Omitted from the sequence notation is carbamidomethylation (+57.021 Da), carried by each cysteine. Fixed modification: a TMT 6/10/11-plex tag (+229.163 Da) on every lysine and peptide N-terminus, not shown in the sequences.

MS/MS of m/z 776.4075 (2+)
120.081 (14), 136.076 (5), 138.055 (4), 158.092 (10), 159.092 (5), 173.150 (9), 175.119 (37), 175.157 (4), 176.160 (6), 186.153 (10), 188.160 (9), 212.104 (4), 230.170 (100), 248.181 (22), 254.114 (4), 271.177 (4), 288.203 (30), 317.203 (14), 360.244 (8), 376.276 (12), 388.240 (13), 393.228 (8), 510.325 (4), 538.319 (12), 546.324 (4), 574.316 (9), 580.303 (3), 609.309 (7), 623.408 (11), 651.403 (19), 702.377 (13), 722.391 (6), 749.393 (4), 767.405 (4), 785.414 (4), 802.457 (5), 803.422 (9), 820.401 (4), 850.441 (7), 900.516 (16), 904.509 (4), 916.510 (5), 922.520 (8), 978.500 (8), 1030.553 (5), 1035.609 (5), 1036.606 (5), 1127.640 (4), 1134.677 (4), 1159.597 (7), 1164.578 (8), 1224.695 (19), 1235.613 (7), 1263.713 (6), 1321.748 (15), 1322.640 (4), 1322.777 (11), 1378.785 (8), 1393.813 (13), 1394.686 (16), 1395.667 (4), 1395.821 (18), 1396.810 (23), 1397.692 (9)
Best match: SAWQTLNEFAR, near certain
Monoisotopic mass: 1550.8044 Da; Error: -2.6 ppm; Intensity explained: 45%; Order not shown by the fragments: F9-A10
Identified fragments: y1 at 175.119 | y3 at 393.228 | y6 at 749.393 | y7 at 850.441 | y8 at 978.500 | y9 at 1164.578 | y10 at 1235.613 | b1 at 317.203 | b2 at 388.240 | b3 at 574.316 | b4 at 702.377 | b5 at 803.422 | b6 at 916.510 | b7 at 1030.553 | b8 at 1159.597 | y1-NH3 at 158.092 | y10-H2O^2+ at 609.309 | b5-H2O at 785.414 | a2 at 360.244 | a3 at 546.324 | prec-H2O^2+ at 767.405 | F immonium at 120.081 | W immonium at 159.092 | tag ion at 230.170

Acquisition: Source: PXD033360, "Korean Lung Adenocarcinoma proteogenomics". Species of origin: Homo sapiens. Recorded for this sample: material: lung tissue; clinical group: never-smoker lung adenocarcinoma without EGFR or ALK alteration; extract: tryptic peptides, high-pH reversed-phase fraction, global proteome; fraction: 7. Proteins were digested with trypsin. Fragment spectra were generated by HCD and measured on Q Exactive.